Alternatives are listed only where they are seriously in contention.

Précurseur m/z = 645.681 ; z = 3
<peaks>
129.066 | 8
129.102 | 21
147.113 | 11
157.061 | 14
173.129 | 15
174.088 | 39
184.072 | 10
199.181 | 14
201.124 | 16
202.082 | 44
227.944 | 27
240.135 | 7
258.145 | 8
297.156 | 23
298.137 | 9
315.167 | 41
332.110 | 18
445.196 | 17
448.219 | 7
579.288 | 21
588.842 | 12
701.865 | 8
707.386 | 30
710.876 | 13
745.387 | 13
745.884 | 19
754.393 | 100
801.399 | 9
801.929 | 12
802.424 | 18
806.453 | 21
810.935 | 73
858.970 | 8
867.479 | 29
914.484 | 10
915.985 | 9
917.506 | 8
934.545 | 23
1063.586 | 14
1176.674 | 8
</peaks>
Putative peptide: NSLLSEDLEKVKNW[+3.9949]QK
P(correct): 0.85
Modified residues: oxidation to kynurenine on W14
Molecular formula: C84H139N23O29
Explained intensity: 87%
Backbone bonds with an ion: 11 of 15
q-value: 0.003
Measured neutral mass: 1934.021 Da
Residues the ladder does not order: N1-S2, E6-D7, N13-Q15
Peak annotations:
754.393,y12(2+)
810.935,y13(2+)
202.082,b2
315.167,b3
174.088,a2
707.386,y5
867.479,y14(2+)
297.156,b3-H2O
934.545,y7
579.288,y4
806.453,y6
129.102,y1-H2O
745.884,y12-NH3(2+)
332.110,SED internal
802.424,y13-NH3(2+)
445.196,LSED internal
201.124,SL internal
173.129,SL-CO internal
1063.586,y8
745.387,y12-H2O(2+)
710.876,y11(2+)
588.842,y9(2+)
801.929,y13-H2O(2+)
147.113,y1
184.072,b2-H2O
298.137,b3-NH3
258.145,y2-NH3
1176.674,y9
701.865,y11-H2O(2+)
858.970,y14-NH3(2+)
448.219,y3-NH3

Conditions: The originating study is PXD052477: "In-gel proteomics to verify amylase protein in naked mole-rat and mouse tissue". Species listed for the study: Mus musculus and Heterocephalus glaber. Sample conditions: extract: in-gel tryptic digest. Digestion: trypsin. Instrument and fragmentation method: Orbitrap Exploris 480, HCD.